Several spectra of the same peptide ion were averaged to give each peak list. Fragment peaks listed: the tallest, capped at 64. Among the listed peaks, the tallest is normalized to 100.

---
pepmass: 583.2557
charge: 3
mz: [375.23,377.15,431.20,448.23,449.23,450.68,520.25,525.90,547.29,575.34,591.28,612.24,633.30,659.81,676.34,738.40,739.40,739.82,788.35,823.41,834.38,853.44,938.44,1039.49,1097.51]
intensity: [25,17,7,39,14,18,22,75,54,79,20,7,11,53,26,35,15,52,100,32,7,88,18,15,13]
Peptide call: GDPC[Carbamidomethyl]HDKDFEVC[Carbamidomethyl]IR, 0.99
Monoisotopic mass: 1746.7454 Da; Order not fixed by the main ion series: G1-D2, D6-K7, C12-R14
Ions assigned: [(788.35, "y12++"), (525.90, "y12+++"), (547.29, "y4+"), (659.81, "y10++"), (739.82, "y11++"), (448.23, "y3+"), (823.41, "y6+"), (676.34, "y5+"), (591.28, "y9++"), (938.44, "y7+"), (449.23, "y3+ isotope"), (431.20, "y3-NH3+")]

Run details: Species sampled: Zea mays. MS/MS fragmentation: CID.